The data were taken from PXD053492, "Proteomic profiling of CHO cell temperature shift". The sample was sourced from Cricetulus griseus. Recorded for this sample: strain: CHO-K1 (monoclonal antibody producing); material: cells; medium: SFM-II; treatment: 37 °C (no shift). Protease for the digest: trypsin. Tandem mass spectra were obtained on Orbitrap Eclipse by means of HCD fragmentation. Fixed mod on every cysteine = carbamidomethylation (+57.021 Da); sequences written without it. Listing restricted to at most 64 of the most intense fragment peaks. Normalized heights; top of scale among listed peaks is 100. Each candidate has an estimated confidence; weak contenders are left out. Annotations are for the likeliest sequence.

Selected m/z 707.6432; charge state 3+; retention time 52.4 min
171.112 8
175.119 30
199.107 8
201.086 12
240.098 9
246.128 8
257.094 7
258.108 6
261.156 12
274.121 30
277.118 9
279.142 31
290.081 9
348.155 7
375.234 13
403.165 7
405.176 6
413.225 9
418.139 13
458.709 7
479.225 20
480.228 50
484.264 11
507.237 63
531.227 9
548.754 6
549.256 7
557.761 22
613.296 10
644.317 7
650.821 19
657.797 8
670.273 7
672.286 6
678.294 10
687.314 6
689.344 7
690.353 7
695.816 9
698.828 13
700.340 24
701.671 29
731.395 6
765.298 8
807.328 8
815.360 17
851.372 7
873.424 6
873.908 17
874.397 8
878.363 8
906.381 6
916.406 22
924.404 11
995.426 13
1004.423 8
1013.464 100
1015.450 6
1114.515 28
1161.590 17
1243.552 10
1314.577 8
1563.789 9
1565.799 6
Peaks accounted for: [(171.11, "int(TP-28)"), (175.12, "y1"), (199.11, "int(TP)"), (201.09, "int(EA)"), (240.10, "int(EQ-18)"), (246.13, "a2"), (258.11, "int(EQ)"), (274.12, "b2"), (277.12, "int(FE)"), (290.08, "int(CE)"), (348.16, "int(FEA)"), (403.17, "b3"), (405.18, "int(EQF)"), (413.23, "y3"), (418.14, "int(CEQ)"), (458.71, "y8^2+"), (484.26, "y4"), (507.24, "y9^2+"), (531.23, "b4"), (548.75, "y10-18^2+"), (549.26, "y10-17^2+"), (557.76, "y10^2+"), (613.30, "y5"), (657.80, "y12^2+"), (678.29, "b5"), (700.34, "y6"), (807.33, "b6"), (815.36, "y7"), (851.37, "y15-17^2+"), (878.36, "b7"), (916.41, "y8"), (924.40, "y16^2+"), (995.43, "y17-18^2+"), (1004.42, "y17^2+"), (1013.46, "y9"), (1114.52, "y10"), (1243.55, "y11"), (1314.58, "y12")]
Peptide matches:
#1 ICEQFEAETPTDSEATHR	0.99
Modified residues: only the fixed ones
Elemental formula: C87H133N25O35S
Monoisotopic mass: 2119.9117 Da
Precursor error: -1.8 ppm
Bond coverage: 16 of 17